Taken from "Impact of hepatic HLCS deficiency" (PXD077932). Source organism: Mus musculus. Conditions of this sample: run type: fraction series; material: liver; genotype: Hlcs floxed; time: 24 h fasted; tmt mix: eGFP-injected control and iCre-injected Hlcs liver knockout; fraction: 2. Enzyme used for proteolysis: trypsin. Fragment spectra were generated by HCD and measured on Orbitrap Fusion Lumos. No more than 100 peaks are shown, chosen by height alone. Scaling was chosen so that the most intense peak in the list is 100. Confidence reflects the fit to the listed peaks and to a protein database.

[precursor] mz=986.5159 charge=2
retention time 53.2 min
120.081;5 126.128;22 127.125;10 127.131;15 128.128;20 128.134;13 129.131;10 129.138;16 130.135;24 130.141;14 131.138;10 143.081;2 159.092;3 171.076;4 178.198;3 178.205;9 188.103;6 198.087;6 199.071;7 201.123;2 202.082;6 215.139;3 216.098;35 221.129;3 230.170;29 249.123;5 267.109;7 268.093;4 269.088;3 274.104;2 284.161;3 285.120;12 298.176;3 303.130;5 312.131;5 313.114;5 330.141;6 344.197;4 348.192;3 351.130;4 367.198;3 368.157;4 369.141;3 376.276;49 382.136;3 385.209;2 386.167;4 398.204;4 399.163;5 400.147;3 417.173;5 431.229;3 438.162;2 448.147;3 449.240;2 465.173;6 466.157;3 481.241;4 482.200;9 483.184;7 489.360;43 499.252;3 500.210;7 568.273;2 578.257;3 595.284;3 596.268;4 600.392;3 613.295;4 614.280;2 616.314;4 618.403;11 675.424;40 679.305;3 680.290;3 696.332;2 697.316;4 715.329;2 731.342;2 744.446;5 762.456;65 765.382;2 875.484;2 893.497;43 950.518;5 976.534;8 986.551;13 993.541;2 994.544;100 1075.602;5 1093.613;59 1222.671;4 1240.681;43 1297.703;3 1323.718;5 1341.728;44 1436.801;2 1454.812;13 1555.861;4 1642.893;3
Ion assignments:
376.276 y1 +K[+229.1629]
489.360 y2 +L
618.403 y3 +E
675.424 y4 +G
762.456 y5 +S
893.497 y6 +M
994.544 y7 +T
1093.613 y8 +V
1240.681 y9 +F
1341.728 y10 +T
1454.812 y11 +L
1555.861 y12 +T
1642.893 y13 +S
216.098 b2 +NT
330.141 b3 +N
417.173 b4 +S
600.392 y3-H2O
744.446 y5-H2O
875.484 y6-H2O
976.534 y7-H2O
1075.602 y8-H2O
1222.671 y9-H2O
1323.718 y10-H2O
1436.801 y11-H2O
198.087 b2-H2O
199.071 b2-NH3
312.131 b3-H2O
313.114 b3-NH3
399.163 b4-H2O
400.147 b4-NH3
500.210 b5-H2O
613.295 b6-H2O
614.280 b6-NH3
715.329 b7-NH3
188.103 a2
201.123 int VT
202.082 int NS
215.139 int TL
221.129 int TF-CO
249.123 int TF
274.104 int SGE
285.120 int TNS-H2O
303.130 int TNS
348.192 int TFV
449.240 int TFVT
120.081 F immonium
230.170 tag ion
126.128 reporter
127.125 reporter
127.131 reporter
128.128 reporter
128.134 reporter
129.131 reporter
129.138 reporter
130.135 reporter
130.141 reporter
131.138 reporter
Likeliest peptide: NTNSTLTFVTMSGELK[+229.1629]
Match probability: 99%
PTMs: a TMT 6/10/11-plex tag on K16 | Chemical formula: C82[13C]4H143N20[15N]O29S | Calculated monoisotopic mass: 1971.0186 Da | Mass error: -0.7 ppm | Explained intensity: 84% | Bond coverage: 14 of 15 | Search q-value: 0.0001 | Species: Mus musculus | Measured neutral mass: 1971.017 Da